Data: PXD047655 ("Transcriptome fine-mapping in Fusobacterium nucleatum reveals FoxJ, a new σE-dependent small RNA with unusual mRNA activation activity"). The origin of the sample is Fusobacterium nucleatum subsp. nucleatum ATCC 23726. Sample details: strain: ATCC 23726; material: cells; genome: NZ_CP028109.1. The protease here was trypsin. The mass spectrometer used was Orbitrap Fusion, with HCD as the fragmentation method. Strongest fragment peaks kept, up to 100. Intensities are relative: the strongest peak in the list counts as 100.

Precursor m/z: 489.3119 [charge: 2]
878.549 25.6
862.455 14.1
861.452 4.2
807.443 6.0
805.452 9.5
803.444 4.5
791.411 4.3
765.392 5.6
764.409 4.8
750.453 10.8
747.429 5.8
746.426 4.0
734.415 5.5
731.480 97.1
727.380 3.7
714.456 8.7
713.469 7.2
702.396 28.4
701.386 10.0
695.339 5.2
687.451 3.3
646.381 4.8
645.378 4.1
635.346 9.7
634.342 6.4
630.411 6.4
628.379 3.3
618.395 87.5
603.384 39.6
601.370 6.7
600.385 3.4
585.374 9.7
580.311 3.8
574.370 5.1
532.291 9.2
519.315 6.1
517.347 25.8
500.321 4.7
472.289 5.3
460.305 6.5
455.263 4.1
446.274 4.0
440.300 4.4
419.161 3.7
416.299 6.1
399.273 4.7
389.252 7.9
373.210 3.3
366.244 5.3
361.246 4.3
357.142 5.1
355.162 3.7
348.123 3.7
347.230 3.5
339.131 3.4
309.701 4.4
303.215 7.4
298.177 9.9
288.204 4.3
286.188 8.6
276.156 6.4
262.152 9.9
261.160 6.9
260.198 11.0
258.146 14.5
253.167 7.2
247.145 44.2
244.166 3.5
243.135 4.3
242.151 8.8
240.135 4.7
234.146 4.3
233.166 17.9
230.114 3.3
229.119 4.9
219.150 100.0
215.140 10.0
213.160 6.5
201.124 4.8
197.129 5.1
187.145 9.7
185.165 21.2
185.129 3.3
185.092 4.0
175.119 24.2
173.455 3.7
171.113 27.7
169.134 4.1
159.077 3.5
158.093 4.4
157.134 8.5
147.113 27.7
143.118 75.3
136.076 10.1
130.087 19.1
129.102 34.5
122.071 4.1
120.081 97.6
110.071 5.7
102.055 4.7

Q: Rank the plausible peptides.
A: VFLTTLRK
ID confidence: secure, 99%

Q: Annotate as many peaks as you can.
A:
mz,ion
120.081,imm F
129.102,y1-H2O
130.087,y1-NH3
147.113,y1
187.145,int LT-CO
197.129,int LT-H2O
215.140,int LT
219.150,a2
233.166,int FL-CO
247.145,b2
261.160,int FL
286.188,y2-NH3
303.215,y2
309.701,y5^2
366.244,y6^2
399.273,y3-NH3
416.299,y3
472.289,int TTLR
500.321,y4-NH3
517.347,y4
600.385,y5-H2O
601.370,y5-NH3
618.395,y5
713.469,y6-H2O
714.456,y6-NH3
731.480,y6
878.549,y7

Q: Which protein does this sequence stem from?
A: Thioredoxin family protein (HMPREF0397_0930, D5RCJ5), residues 68 to 75.